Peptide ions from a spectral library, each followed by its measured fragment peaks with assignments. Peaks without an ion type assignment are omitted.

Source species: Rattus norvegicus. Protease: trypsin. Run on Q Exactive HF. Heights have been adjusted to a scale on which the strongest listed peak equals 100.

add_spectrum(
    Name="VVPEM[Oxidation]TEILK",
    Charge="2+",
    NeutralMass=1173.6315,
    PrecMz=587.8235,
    Mz=[84.045, 84.081, 86.097, 102.055, 129.102, 130.086, 147.113, 171.149, 199.108, 199.143, 199.180, 227.102, 227.175, 242.185, 260.197, 344.183, 373.281, 374.138, 378.132, 456.754, 475.189, 479.748, 488.754, 491.220, 502.324, 538.294, 603.373, 604.226, 686.407, 717.309, 750.405, 815.451, 879.448, 912.505, 976.499],
    intensity=[3, 8, 19, 2, 22, 10, 27, 75, 14, 24, 3, 16, 4, 2, 9, 1, 4, 10, 1, 30, 2, 5, 100, 2, 2, 1, 6, 14, 7, 13, 13, 8, 13, 25, 25],
    annotation=["Imm-E-H2O", "Imm-K-NH3", "Imm-L/I", "Imm-E", "y1-H2O", "y1-NH3", "y1", "a2", "internal PE-CO", "b2", "internal IL-CO", "internal PE", "internal IL", "y2-H2O", "y2", "internal TEI", "y3", "internal PEM[Oxidation]", "internal EM[Oxidation]T", "y8-CH4SO++", "internal PEM[Oxidation]T", "y8-H2O++", "y8++", "internal M[Oxidation]TEI", "y4", "y9++", "y5", "internal PEM[Oxidation]TE", "y6-CH4SO", "internal PEM[Oxidation]TEI", "y6", "y7-CH4SO", "y7", "y8-CH4SO", "y8"]
)
Probability correct: 99%

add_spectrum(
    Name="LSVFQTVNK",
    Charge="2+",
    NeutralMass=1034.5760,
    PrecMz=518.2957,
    Mz=[72.081, 74.061, 84.045, 84.081, 86.097, 87.056, 101.071, 101.108, 120.081, 129.102, 130.086, 147.113, 159.112, 173.128, 183.112, 187.108, 201.123, 212.103, 219.149, 230.113, 244.128, 247.144, 261.156, 276.132, 282.180, 300.192, 315.166, 359.171, 360.225, 368.703, 377.181, 461.271, 476.253, 571.322, 572.306, 589.332, 718.387, 736.398, 835.464, 922.501],
    intensity=[45, 3, 8, 14, 100, 2, 8, 2, 19, 39, 8, 14, 8, 21, 6, 4, 22, 2, 6, 1, 4, 2, 16, 8, 11, 1, 3, 5, 5, 1, 4, 12, 3, 3, 5, 9, 2, 20, 8, 10],
    annotation=["Imm-V", "Imm-T", "Imm-Q-NH3", "Imm-K-NH3", "Imm-L/I", "Imm-N", "Imm-Q", "Imm-K", "Imm-F", "y1-H2O", "y1-NH3", "y1", "internal SV-CO", "a2", "b2-H2O", "internal SV", "b2", "internal QT-H2O", "internal VF-CO", "internal QT", "y2-NH3", "internal VF", "y2", "internal FQ", "b3-H2O", "b3", "internal TVN", "internal FQT-H2O", "y3", "y6++", "internal FQT", "y4", "internal VFQT", "y5-H2O", "y5-NH3", "y5", "y6-H2O", "y6", "y7", "y8"]
)
Probability correct: 99%